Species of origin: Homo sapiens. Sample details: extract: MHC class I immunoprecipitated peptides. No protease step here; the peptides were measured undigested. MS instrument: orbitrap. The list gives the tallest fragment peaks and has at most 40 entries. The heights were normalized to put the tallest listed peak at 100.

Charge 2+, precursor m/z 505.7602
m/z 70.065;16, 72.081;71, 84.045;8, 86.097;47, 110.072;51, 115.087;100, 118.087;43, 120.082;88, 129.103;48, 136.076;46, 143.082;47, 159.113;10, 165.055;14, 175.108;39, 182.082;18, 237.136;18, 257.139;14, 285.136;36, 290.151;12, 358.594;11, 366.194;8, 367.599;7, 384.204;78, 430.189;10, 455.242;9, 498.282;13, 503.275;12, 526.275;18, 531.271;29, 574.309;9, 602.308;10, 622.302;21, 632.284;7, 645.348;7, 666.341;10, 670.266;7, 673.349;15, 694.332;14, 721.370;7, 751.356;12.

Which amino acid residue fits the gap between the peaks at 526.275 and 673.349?
A gap of 147.074 fits phenylalanine (F), residue mass 147.068.

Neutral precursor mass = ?
Neutral mass = 2 × (m/z − 1.00728) = 1009.506 Da.

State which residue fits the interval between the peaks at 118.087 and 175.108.
The residue mass of glycine (G) is 57.021, which matches the gap of 57.021.

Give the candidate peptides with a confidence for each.
AAFVHFYGV [confident, 99%]

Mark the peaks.
72.08: V immonium
110.07: H immonium
115.09: a2
118.09: y1
120.08: F immonium
136.08: Y immonium
143.08: b2
175.11: y2
237.14: internal-VH
257.14: internal-HF-28
285.14: internal-HF
290.15: b3
384.20: internal-FVH
455.24: internal-AFVH
498.28: a5
526.28: b5
531.27: internal-FVHF
622.30: y5
673.35: b6
721.37: y6

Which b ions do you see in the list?
b2, b3, b5 and b6.

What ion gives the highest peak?
Assignment for m/z 115.087: a2, i.e. the first 2 residues (AA), charge 1+, minus CO.

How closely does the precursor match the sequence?
That is an error of +3.7 ppm, since the calculated m/z is 505.7584.

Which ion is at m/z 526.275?
m/z 526.275 = b5; the first 5 residues (AAFVH), charge 1+.